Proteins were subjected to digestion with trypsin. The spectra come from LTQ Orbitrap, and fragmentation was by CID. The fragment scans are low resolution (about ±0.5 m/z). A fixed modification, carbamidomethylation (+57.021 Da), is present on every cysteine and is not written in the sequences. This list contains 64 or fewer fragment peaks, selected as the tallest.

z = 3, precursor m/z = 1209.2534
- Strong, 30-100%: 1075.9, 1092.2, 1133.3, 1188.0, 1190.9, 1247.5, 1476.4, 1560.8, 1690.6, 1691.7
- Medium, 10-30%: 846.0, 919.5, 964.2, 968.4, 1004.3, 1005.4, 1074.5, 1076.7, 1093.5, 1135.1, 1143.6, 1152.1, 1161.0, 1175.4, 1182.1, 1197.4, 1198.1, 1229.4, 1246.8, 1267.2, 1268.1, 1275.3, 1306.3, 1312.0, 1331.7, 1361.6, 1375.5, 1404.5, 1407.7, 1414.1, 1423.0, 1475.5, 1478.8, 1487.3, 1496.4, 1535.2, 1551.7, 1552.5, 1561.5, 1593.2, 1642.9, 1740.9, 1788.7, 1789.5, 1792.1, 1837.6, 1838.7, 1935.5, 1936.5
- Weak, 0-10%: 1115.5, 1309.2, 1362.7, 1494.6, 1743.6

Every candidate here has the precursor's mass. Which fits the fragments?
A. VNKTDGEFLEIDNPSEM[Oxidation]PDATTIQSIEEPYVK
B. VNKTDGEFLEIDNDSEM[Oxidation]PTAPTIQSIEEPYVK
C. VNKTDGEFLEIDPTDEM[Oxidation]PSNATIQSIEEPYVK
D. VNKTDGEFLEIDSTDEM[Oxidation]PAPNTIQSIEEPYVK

Selected: A, VNKTDGEFLEIDNPSEM[Oxidation]PDATTIQSIEEPYVK. Matched b and y ion counts: 28 for A, 20 for B, 17 for C and 17 for D.

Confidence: 99%
Explained peaks: {"919.5": "y16^2+", "964.2": "y8", "968.4": "b17^2+", "1004.3": "b9", "1074.5": "b19^2+", "1075.9": "y19^2+", "1092.2": "y9", "1133.3": "b10", "1190.9": "y21^2+", "1229.4": "b11-NH3", "1247.5": "y22^2+", "1267.2": "b23^2+", "1331.7": "b24^2+", "1475.5": "b13", "1551.7": "b28-H2O^2+", "1560.8": "b28^2+", "1690.6": "y15", "1691.7": "y15 isotope", "1788.7": "b16", "1789.5": "b16 isotope", "1837.6": "y16", "1838.7": "y16 isotope"}